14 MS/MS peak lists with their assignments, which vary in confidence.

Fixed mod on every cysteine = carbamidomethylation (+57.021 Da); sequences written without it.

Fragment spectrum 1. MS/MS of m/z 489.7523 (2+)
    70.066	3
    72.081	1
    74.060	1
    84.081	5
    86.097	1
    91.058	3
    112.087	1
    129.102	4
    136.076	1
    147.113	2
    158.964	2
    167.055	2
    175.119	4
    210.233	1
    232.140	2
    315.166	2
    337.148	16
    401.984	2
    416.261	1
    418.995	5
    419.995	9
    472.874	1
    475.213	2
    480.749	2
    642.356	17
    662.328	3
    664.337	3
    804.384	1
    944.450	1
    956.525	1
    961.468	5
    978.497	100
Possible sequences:
1) KADPEAIGR and a sodium ion in place of a proton (+21.982 Da), position not fixed by the fragments (fairly confident)
From protein: NADH-quinone oxidoreductase subunit L (nuoL, A0A060HJE3)
Taxon: Nitrososphaera viennensis
Marked peaks: 978.497 -> prec, 642.356 -> y6, 337.148 -> b3, 84.081 -> immonium K-NH3, 175.119 -> y1, 70.066 -> immonium P, 480.749 -> prec-H2O^2, 232.140 -> y2, 804.384 -> b8, 416.261 -> y4, 86.097 -> immonium L/I, 112.087 -> immonium R-NH3

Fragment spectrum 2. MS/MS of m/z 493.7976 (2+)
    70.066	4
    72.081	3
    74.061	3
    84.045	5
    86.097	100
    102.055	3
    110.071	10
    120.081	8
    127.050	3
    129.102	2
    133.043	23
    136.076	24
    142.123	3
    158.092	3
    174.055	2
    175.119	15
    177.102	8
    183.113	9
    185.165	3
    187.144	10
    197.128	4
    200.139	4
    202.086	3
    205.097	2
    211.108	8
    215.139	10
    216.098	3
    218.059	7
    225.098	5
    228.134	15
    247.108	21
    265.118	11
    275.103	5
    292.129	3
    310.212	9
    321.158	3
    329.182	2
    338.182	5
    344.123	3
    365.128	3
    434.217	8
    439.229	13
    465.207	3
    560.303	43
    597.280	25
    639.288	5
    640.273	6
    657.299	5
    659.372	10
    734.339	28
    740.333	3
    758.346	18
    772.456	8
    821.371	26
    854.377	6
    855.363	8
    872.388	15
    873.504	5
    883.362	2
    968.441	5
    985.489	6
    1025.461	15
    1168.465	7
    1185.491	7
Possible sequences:
1) ITIVPGASTK (fairly confident)
Calculated mass: 985.5808 Da
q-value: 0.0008
From protein: Putative Copper binding protein, plastocyanin/azurin family (NVIE_014370, A0A060HJH3)
Taxon: Nitrososphaera viennensis
Specificity: one end was not made by the enzyme
Order taken from the database: P5-K10
Marked peaks: 86.097 -> immonium L/I, 560.303 -> y6, 215.139 -> b2, 187.144 -> a2, 659.372 -> y7, 310.212 -> b3-H2O, 772.456 -> y8, 873.504 -> y9, 70.066 -> immonium P, 197.128 -> b2-H2O, 72.081 -> immonium V, 74.061 -> immonium T, 216.098 -> int(GAS), 129.102 -> y1-H2O

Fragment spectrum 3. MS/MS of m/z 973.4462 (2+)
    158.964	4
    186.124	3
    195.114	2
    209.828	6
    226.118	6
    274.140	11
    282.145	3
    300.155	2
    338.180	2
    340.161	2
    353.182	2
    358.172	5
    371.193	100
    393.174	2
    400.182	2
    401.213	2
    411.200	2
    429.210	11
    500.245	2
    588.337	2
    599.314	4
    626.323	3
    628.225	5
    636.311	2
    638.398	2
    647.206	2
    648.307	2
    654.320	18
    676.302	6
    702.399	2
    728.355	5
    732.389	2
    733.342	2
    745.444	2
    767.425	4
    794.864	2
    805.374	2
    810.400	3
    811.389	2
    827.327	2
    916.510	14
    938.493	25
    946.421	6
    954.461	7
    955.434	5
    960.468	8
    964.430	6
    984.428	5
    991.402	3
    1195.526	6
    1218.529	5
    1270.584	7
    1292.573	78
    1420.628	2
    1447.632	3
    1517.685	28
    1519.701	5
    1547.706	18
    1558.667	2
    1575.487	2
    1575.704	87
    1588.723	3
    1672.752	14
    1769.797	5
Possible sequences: no confident match

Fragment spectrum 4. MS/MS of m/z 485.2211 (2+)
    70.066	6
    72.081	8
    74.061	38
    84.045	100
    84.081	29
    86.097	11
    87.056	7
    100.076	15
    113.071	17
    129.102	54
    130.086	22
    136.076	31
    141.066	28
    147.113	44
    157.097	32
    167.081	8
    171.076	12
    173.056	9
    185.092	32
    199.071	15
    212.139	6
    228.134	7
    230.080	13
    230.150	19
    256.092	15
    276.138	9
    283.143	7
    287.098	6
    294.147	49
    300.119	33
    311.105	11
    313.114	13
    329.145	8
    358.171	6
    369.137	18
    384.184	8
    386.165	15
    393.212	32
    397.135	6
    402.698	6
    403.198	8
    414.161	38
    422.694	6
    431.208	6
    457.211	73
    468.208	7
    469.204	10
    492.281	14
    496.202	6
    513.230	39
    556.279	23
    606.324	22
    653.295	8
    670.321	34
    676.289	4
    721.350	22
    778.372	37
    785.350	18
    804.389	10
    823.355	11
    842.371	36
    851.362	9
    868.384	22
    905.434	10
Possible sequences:
1) [+26.0157]-TGDNVYM[+15.9949]K (fairly confident)
Calculated mass: 968.4273 Da
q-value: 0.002
From protein: Uncharacterized protein (NVIE_016740, A0A060HS03)
Taxon: Nitrososphaera viennensis
Order taken from the database: none
Marked peaks: 457.211 -> y3, 129.102 -> y1-H2O, 294.147 -> y2, 147.113 -> y1, 513.230 -> b5, 74.061 -> immonium T, 414.161 -> b4, 778.372 -> y7-CH4SO, 842.371 -> y7, 670.321 -> y5, 300.119 -> b3, 157.097 -> a2, 185.092 -> b2, 393.212 -> y3-CH4SO, 136.076 -> immonium Y, 84.081 -> immonium K-NH3, 556.279 -> y4, 606.324 -> y5-CH4SO, 130.086 -> y1-NH3, 721.350 -> y6-CH4SO, 230.150 -> y2-CH4SO, 785.350 -> y6, 386.165 -> a4, 100.076 -> a1, 492.281 -> y4-CH4SO, 311.105 -> int(YM[+15.9949]), 173.056 -> int(GD), 276.138 -> y2-H2O, 72.081 -> immonium V, 167.081 -> b2-H2O, 653.295 -> y5-NH3, 329.145 -> int(DNV), 87.056 -> immonium N, 496.202 -> b5-NH3, 287.098 -> int(GDN), 397.135 -> b4-NH3, 676.289 -> b6

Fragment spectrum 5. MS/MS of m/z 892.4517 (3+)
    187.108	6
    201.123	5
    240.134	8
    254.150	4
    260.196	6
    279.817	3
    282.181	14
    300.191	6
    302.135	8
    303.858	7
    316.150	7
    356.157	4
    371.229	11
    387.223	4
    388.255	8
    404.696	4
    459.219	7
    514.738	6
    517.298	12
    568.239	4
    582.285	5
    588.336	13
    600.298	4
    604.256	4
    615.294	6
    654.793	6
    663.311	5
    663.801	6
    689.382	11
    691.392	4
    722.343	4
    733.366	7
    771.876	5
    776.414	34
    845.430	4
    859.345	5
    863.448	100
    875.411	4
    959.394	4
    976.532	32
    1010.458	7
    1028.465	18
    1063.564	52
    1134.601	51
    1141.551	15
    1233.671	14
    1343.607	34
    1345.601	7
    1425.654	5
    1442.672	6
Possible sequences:
1) VSLANN[+0.9840]GDQQLSDVVASISSTAEQIK (fairly confident)
2) VSLAN[+0.9840]NGDQQLSDVVASISSTAEQIK (doubtful)
Calculated mass: 2674.3297 Da
From protein: CARDB domain-containing protein (NVIE_028570, A0A060HUM0)
Taxon: Nitrososphaera viennensis
Order taken from the database: V1-S2, N5-N6, G7-Q10, S12-D13, I25-K26
Marked peaks (best match): 863.448 -> y8, 1063.564 -> y10, 1134.601 -> y11, 776.414 -> y7, 1343.607 -> b13, 976.532 -> y9, 1028.465 -> b10, 1141.551 -> b11, 1233.671 -> y12, 282.181 -> b3-H2O, 588.336 -> y5, 517.298 -> y4, 689.382 -> y6, 371.229 -> b4, 302.135 -> int(SDV), 388.255 -> y3, 316.150 -> int(LSD), 1010.458 -> b10-H2O, 260.196 -> y2, 1442.672 -> b14, 300.191 -> b3, 187.108 -> b2, 582.285 -> b6-H2O, 1425.654 -> b14-NH3, 201.123 -> int(SL), 600.298 -> b6, 845.430 -> y8-H2O

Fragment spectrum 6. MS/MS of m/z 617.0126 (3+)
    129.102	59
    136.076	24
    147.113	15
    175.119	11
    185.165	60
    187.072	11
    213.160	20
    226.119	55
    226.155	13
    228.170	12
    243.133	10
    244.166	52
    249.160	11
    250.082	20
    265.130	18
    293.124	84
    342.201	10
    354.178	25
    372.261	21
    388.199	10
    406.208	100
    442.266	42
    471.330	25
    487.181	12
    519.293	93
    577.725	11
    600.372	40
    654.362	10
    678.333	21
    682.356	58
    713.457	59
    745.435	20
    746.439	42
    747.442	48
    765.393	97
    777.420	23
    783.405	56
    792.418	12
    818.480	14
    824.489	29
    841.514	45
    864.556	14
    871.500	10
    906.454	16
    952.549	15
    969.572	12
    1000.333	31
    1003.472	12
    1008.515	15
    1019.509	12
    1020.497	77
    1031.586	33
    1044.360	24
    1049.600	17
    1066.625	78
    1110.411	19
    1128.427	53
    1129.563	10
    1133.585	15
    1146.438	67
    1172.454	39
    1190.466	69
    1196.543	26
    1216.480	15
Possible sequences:
1) [+26.0157]-EHLIYTPQQLEVKPK (fairly confident)
Calculated mass: 1848.0145 Da
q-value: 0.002
From protein: NADH-quinone oxidoreductase subunit I (nuoI, A0A060HFL4)
Taxon: Nitrososphaera viennensis
Order taken from the database: E1-H2
Marked peaks: 406.208 -> b3, 765.393 -> b6-H2O, 519.293 -> b4, 293.124 -> b2, 1066.625 -> y9, 129.102 -> y1-H2O, 713.457 -> y6, 682.356 -> b5, 783.405 -> b6, 226.119 -> int(PQ), 244.166 -> y2, 841.514 -> y7, 600.372 -> y5, 824.489 -> y7-NH3, 471.330 -> y4, 354.178 -> int(PQQ), 136.076 -> immonium Y, 372.261 -> y3, 265.130 -> a2, 1049.600 -> y9-NH3, 147.113 -> y1, 952.549 -> y8-NH3, 1008.515 -> b8, 226.155 -> y2-H2O, 228.170 -> int(VK), 969.572 -> y8, 243.133 -> int(LE), 342.201 -> int(LEV), 654.362 -> a5, 388.199 -> b3-H2O

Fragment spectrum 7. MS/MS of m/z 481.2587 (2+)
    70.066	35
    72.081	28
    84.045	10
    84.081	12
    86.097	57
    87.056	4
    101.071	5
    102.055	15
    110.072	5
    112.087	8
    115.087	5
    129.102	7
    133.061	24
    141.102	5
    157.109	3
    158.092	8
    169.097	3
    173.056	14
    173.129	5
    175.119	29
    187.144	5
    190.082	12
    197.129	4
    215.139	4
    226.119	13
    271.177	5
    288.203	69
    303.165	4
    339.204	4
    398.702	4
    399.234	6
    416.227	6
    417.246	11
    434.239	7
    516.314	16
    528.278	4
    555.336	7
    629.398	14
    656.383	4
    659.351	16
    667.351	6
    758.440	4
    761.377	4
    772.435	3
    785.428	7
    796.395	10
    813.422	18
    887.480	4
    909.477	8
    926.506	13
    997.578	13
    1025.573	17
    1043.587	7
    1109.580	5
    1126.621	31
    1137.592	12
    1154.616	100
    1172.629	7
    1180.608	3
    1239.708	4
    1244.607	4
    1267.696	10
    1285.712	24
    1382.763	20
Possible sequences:
1) KFASPQLGN (tentative)
Marked peaks: 86.097 -> immonium L/I, 70.066 -> immonium P, 133.061 -> y1, 659.351 -> b6, 173.056 -> y2-NH3, 84.081 -> immonium K-NH3, 190.082 -> y2, 84.045 -> immonium Q-NH3, 434.239 -> b4, 416.227 -> b4-H2O, 101.071 -> immonium Q, 87.056 -> immonium N, 339.204 -> int(PQL), 528.278 -> y5, 303.165 -> y3, 772.435 -> b7

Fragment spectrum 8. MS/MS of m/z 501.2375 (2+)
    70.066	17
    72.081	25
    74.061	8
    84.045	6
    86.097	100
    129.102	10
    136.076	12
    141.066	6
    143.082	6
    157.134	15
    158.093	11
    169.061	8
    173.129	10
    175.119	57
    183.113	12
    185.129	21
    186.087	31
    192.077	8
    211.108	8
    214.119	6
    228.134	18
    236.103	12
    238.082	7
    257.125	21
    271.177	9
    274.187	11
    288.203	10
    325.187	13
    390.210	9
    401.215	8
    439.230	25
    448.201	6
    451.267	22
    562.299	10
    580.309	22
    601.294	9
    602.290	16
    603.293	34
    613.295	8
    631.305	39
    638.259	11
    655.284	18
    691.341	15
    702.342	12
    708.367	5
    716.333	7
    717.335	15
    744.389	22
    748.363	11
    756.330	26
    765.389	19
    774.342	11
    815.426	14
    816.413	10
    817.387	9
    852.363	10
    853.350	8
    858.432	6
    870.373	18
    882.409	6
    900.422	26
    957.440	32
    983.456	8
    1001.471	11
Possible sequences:
1) VQGDSAKM[+15.9949]K with a sodium ion in place of a proton (+21.982 Da) (unlocalised) (tentative)
Marked peaks: 756.330 -> y7-H2O, 72.081 -> immonium V, 580.309 -> y5, 228.134 -> b2, 717.335 -> y6, 1001.471 -> prec, 774.342 -> y7, 562.299 -> y5-H2O, 129.102 -> y1-H2O, 211.108 -> b2-NH3, 84.045 -> immonium Q-NH3

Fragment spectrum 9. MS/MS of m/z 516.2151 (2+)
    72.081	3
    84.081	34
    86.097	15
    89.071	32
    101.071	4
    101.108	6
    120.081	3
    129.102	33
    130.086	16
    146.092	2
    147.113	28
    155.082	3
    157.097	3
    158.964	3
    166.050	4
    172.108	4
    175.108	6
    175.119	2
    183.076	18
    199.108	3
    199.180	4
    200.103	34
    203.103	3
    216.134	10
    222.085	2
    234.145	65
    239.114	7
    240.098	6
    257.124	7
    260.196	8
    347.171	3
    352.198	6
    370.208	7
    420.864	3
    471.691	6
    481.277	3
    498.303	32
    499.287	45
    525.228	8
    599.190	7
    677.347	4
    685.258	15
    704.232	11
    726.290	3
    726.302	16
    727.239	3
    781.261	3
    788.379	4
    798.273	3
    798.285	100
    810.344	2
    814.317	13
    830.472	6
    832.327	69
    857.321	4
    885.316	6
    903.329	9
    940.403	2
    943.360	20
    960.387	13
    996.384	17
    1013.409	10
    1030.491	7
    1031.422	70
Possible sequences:
1) AQFCGPDSK + a sodium ion in place of a proton (+21.982 Da) (site open) (fairly confident)
From protein: Putative streptogramin lyase (NVIE_003330, A0A060HCR5)
Taxon: Nitrososphaera viennensis
Marked peaks: 798.285 -> b7, 1031.422 -> prec, 832.327 -> y7, 234.145 -> y2, 84.081 -> immonium K-NH3, 200.103 -> b2, 129.102 -> y1-H2O, 147.113 -> y1, 943.360 -> y8-NH3, 183.076 -> b2-NH3, 130.086 -> y1-NH3, 685.258 -> y6, 960.387 -> y8, 814.317 -> y7-H2O, 216.134 -> y2-H2O, 525.228 -> y5, 885.316 -> b8, 471.691 -> y8-H2O^2, 101.108 -> immonium K, 101.071 -> immonium Q, 172.108 -> a2, 857.321 -> a8, 155.082 -> int(GP), 120.081 -> immonium F, 347.171 -> b3, 781.261 -> b7-NH3

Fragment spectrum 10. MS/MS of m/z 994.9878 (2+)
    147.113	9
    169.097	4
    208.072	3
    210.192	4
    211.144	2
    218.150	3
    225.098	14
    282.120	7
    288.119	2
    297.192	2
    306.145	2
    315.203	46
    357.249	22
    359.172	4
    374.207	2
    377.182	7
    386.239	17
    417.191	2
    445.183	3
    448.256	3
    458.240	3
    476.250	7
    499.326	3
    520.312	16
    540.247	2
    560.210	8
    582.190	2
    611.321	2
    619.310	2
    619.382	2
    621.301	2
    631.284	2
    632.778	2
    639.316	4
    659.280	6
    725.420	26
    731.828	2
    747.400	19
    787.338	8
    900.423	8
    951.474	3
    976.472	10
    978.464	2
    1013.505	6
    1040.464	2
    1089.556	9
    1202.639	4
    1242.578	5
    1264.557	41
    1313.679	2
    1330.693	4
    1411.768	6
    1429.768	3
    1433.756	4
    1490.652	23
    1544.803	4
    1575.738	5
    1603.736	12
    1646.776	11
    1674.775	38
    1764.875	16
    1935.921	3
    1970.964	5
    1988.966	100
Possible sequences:
1) SHGYDVQIIGGDPEIAPAK + a sodium ion in place of a proton (+21.982 Da) (site open) (fairly confident)
From protein: ABC uptake transporter, substrate-binding protein (NVIE_028050, A0A060HUG7)
Taxon: Nitrososphaera viennensis
Marked peaks: 1988.966 -> prec, 315.203 -> y3, 1264.557 -> b12, 1674.775 -> b16, 725.420 -> y7, 1490.652 -> b14, 386.239 -> y4, 1764.875 -> y17, 225.098 -> b2, 1603.736 -> b15, 1646.776 -> a16, 976.472 -> y10, 147.113 -> y1, 1089.556 -> y11, 900.423 -> b8, 560.210 -> b5, 787.338 -> b7, 282.120 -> b3, 659.280 -> b6, 1013.505 -> b9, 1411.768 -> y14-H2O, 1575.738 -> a15, 1202.639 -> y12, 169.097 -> int(AP), 1330.693 -> y13, 1544.803 -> y15, 218.150 -> y2, 499.326 -> y5, 445.183 -> b4, 951.474 -> y18^2, 1429.768 -> y14, 297.192 -> y3-H2O, 1313.679 -> y13-NH3, 417.191 -> a4, 631.284 -> a6, 632.778 -> b12^2

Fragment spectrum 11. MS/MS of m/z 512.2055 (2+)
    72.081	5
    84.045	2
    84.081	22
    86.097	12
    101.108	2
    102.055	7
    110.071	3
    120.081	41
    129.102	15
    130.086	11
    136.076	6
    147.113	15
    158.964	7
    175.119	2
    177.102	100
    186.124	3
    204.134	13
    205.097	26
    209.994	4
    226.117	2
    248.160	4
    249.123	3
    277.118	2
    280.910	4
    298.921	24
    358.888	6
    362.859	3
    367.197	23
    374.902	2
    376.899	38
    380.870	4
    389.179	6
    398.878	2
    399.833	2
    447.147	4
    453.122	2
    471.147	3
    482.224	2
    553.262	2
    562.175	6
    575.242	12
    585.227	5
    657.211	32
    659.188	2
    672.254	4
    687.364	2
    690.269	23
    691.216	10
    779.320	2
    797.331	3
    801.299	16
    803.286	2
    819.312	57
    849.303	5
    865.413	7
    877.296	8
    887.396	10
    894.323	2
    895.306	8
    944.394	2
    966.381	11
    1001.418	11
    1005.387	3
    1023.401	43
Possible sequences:
1) GFEDADYGK with a sodium ion in place of a proton (+21.982 Da); the site is not settled (fairly confident)
From protein: Blue (Type 1) copper domain-containing protein (NVIE_029580, A0A060HUZ2)
Taxon: Nitrososphaera viennensis
Marked peaks: 177.102 -> a2, 819.312 -> y7, 1023.401 -> prec, 120.081 -> immonium F, 657.211 -> b6, 205.097 -> b2, 690.269 -> y6, 367.197 -> y3, 84.081 -> immonium K-NH3, 801.299 -> y7-H2O, 129.102 -> y1-H2O, 147.113 -> y1, 204.134 -> y2, 966.381 -> y8, 130.086 -> y1-NH3, 877.296 -> b8, 102.055 -> immonium E, 136.076 -> immonium Y, 849.303 -> a8, 672.254 -> y6-H2O, 471.147 -> b4, 186.124 -> y2-H2O, 249.123 -> int(FE-CO), 101.108 -> immonium K, 482.224 -> y4, 553.262 -> y5, 84.045 -> immonium E-H2O, 453.122 -> int(ED[+21.9819]AD), 277.118 -> int(FE)

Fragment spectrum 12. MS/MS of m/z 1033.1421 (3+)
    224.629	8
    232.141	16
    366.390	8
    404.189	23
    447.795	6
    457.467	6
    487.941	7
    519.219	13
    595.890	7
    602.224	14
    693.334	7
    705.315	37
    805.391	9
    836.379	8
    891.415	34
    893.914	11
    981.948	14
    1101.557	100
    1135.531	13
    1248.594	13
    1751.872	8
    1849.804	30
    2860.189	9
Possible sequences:
1) AN[+0.9840]SNTYIAEAVLPSECQM[+15.9949]PLSVSVDGDGR (tentative)
2) ANSN[+0.9840]TYIAEAVLPSECQM[+15.9949]PLSVSVDGDGR (tentative)
From protein: Putative streptogramin lyase (NVIE_003330, A0A060HCR5)
Taxon: Nitrososphaera viennensis
Marked peaks (best match): 1101.557 -> y11, 705.315 -> y7, 891.415 -> y9, 1849.804 -> b17, 404.189 -> y4, 232.141 -> y2, 981.948 -> y18^2, 602.224 -> int(PSECQ), 1248.594 -> b12, 1135.531 -> b11, 519.219 -> y5, 836.379 -> b8

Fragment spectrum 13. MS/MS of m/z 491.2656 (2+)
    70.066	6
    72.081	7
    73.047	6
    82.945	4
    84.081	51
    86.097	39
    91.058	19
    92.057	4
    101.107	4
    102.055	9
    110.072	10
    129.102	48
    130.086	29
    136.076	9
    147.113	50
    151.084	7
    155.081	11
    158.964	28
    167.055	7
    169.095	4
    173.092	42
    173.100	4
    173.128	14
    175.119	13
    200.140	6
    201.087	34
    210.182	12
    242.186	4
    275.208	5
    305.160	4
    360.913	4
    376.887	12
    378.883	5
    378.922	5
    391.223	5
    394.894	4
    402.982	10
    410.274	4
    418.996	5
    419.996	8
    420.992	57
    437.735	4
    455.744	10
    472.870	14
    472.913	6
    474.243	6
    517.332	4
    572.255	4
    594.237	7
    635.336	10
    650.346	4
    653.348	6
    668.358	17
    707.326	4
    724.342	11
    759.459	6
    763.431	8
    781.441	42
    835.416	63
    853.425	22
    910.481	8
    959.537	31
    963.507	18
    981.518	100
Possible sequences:
1) AEIEELKK with a sodium ion in place of a proton (+21.982 Da); the site is not settled (fairly confident)
From protein: Putative membrane protein (NVIE_013870, A0A060HPZ7)
Taxon: Nitrososphaera viennensis
Marked peaks: 981.518 -> prec, 835.416 -> b7, 84.081 -> immonium K-NH3, 147.113 -> y1, 129.102 -> y1-H2O, 781.441 -> y6, 173.092 -> a2, 86.097 -> immonium L/I, 201.087 -> b2, 130.086 -> y1-NH3, 668.358 -> y5, 455.744 -> y7^2, 102.055 -> immonium E, 763.431 -> y6-H2O, 910.481 -> y7, 594.237 -> b5, 391.223 -> y6^2, 275.208 -> y2, 650.346 -> y5-H2O, 101.107 -> immonium K, 707.326 -> b6, 517.332 -> y4

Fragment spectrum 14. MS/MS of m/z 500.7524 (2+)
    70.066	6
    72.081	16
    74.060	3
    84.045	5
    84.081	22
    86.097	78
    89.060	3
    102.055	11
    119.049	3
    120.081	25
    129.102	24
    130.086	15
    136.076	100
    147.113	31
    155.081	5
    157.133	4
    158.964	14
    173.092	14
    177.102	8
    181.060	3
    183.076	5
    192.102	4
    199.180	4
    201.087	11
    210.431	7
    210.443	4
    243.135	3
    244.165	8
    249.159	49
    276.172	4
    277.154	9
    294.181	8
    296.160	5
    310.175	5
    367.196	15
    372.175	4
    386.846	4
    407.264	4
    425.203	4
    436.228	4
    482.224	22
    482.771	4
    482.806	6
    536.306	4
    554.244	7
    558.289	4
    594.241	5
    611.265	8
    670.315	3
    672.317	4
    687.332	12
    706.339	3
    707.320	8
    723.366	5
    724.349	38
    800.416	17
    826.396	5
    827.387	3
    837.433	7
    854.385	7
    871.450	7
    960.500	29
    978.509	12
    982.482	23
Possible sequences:
1) EAIEELFK and a sodium ion in place of a proton (+21.982 Da), position not fixed by the fragments (fairly confident)
From protein: Radical SAM domain protein (NVIE_028400, A0A060HKS1)
Taxon: Nitrososphaera viennensis
Marked peaks: 86.097 -> immonium L/I, 147.113 -> y1, 120.081 -> immonium F, 129.102 -> y1-H2O, 84.081 -> immonium K-NH3, 800.416 -> y6, 130.086 -> y1-NH3, 173.092 -> a2, 687.332 -> y5, 102.055 -> a1, 201.087 -> b2, 277.154 -> y2-NH3, 294.181 -> y2, 707.320 -> b6, 854.385 -> b7, 871.450 -> y7, 826.396 -> a7, 296.160 -> b3-H2O, 84.045 -> immonium E-H2O, 594.241 -> b5, 183.076 -> b2-H2O, 558.289 -> y4, 425.203 -> b4-H2O, 276.172 -> y2-H2O, 436.228 -> y7^2, 407.264 -> y3

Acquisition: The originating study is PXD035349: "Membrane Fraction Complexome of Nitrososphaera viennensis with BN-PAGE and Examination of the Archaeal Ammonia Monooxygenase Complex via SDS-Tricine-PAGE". This sample is of Nitrososphaera viennensis EN76 origin. Digested with trypsin. Mass spectrometer: Q Exactive HF. The software merged each recognised isotope cluster into one peak at charge 1.